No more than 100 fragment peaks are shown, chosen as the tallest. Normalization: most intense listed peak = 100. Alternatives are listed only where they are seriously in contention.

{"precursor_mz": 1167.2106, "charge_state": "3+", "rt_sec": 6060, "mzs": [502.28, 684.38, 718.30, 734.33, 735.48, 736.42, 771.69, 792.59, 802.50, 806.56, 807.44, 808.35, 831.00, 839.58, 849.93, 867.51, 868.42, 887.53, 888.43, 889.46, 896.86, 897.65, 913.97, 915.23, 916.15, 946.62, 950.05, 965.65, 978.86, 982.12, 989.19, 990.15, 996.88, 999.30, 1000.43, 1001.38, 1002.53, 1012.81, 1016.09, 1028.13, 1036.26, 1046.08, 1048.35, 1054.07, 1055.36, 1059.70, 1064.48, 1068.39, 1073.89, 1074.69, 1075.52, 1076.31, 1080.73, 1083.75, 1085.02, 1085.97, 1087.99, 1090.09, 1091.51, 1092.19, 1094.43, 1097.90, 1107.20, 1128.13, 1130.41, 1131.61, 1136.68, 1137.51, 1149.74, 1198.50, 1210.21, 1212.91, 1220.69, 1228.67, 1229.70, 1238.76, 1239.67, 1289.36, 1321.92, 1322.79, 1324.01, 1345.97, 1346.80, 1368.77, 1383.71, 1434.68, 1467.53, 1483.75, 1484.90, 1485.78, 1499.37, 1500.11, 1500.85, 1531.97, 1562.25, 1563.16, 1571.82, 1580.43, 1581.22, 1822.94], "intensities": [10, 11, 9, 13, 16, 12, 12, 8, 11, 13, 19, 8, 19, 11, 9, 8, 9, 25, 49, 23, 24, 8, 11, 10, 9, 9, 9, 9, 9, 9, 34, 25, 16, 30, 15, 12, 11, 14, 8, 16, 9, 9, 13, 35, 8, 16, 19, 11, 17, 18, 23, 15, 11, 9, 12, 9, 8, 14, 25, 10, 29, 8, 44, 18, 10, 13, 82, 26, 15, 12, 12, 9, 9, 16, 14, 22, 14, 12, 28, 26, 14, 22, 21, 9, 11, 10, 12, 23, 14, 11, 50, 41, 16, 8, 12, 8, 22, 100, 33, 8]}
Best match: NLLPEKDLTGFPGPLN[+0.9840]DQDN[+0.9840]EDC[+57.0215]INRHNVY (confidence 0.80)
What each peak is: y6 = 802.50 | y13++ = 839.58 | y27+++ = 1054.07 | y17++ = 1059.70 | y8 = 1075.52 | y18++ = 1087.99 | b29+++ = 1107.20 | y19++ = 1136.68 | y20++ = 1210.21 | b11 = 1228.67 | b11 iso1 = 1229.70 | y21++ = 1238.76 | y22++ = 1289.36 | y23++ = 1345.97 | y11 = 1434.68 | y25++ = 1467.53 | y26++ = 1531.97 | y27++ = 1580.43 | b17 = 1822.94

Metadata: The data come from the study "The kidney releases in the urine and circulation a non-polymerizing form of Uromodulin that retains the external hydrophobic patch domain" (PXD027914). Organism: Homo sapiens. Peptides were generated by digestion with chymotrypsin. Precursors were fragmented using CID. Expect fragment mass errors of up to 0.5 m/z.